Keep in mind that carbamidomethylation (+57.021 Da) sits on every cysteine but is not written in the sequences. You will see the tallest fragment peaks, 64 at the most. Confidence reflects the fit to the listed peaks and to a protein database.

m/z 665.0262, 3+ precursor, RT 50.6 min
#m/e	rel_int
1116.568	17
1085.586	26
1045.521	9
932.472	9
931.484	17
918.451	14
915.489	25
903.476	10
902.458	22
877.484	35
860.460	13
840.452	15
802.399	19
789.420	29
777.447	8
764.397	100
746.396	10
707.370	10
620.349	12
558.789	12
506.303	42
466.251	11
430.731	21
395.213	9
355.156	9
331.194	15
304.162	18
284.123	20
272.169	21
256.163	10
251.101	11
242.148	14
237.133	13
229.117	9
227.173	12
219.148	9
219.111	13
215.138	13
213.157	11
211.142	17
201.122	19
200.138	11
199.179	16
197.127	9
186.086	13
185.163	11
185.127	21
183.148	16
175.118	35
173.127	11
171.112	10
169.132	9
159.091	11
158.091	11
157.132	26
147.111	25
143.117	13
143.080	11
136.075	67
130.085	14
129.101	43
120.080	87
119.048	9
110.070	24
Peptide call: HVGVLPADAANALGSFINAR
Confidence: secure, 99%
Mods: none; Precursor error: +1.3 ppm; Share of listed intensity explained: 58%; Cleavages seen: 11 of 19; Precursor neutral mass: 1992.057 Da; Order not shown by the fragments: H1-V2, G3-L5, P6-D8, F16-A19
Labelled peaks: 110.070 -> immonium H; 120.080 -> immonium F; 143.080 -> int(AA); 143.117 -> int(LG-CO); 157.132 -> int(AL-CO); 158.091 -> y1-NH3+; 171.112 -> int(LG); 175.118 -> y1+; 183.148 -> int(LP-CO); 185.127 -> int(AL); 185.163 -> int(VL-CO); 186.086 -> int(AN); 211.142 -> int(LP); 213.157 -> int(VL); 237.133 -> b2+; 242.148 -> int(ALG); 256.163 -> int(VGV); 284.123 -> int(PAD); 355.156 -> int(PADA); 395.213 -> b8++; 430.731 -> b9++; 466.251 -> b10++; 506.303 -> b5+; 558.789 -> b12++; 620.349 -> y5+; 707.370 -> y6+; 746.396 -> y7-H2O+; 764.397 -> y7+; 789.420 -> b8+; 860.460 -> b9+; 877.484 -> y8+; 931.484 -> b10+; 1045.521 -> b11+; 1116.568 -> b12+

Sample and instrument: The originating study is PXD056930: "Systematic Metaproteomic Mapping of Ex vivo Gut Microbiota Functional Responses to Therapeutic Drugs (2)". Recorded for this sample: organism: human gut metagenome; material: feces (ex vivo cultured gut microbiota). Proteolysis: trypsin. MS2 spectra: HCD, acquired on Orbitrap Exploris 480.